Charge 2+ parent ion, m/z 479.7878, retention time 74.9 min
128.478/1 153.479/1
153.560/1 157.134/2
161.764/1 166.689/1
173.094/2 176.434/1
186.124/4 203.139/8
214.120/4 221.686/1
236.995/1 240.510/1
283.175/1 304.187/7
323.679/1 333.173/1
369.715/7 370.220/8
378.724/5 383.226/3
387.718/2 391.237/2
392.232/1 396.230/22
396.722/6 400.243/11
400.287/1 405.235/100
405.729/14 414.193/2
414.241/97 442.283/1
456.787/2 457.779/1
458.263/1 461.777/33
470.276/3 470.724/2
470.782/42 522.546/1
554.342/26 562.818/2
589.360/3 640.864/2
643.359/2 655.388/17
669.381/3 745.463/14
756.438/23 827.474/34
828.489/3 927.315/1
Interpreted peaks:
- AT internal, 173.094
- a2, 186.124
- y2, 203.139
- b2, 214.120
- y3, 304.187
- b7-H2O^2, 369.715
- b3, 370.220
- b7^2, 378.724
- y4, 405.235
- b8-NH3^2, 405.729
- b8^2, 414.241
- y5-H2O, 458.263
- precursor-H2O^2, 470.782
- b5, 554.342
- y6, 589.360
- b6, 655.388
- y7, 745.463
- b7, 756.438
- b8, 827.474
Proposed peptides:
1. NVRIATTAL (99%)
Modified residues: none; Theoretical neutral mass: 957.5607 Da; Matched intensity: 77%; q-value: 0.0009; Observed mass: 957.561 Da

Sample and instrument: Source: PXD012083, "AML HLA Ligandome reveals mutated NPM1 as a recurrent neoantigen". The sample is from Homo sapiens. Sample details: material: peripheral blood mononuclear cells; clinical group: acute myeloid leukemia; extract: HLA-bound peptides (immunoprecipitation). Note that the peptides were measured with no protease digestion. Frag. method: CID.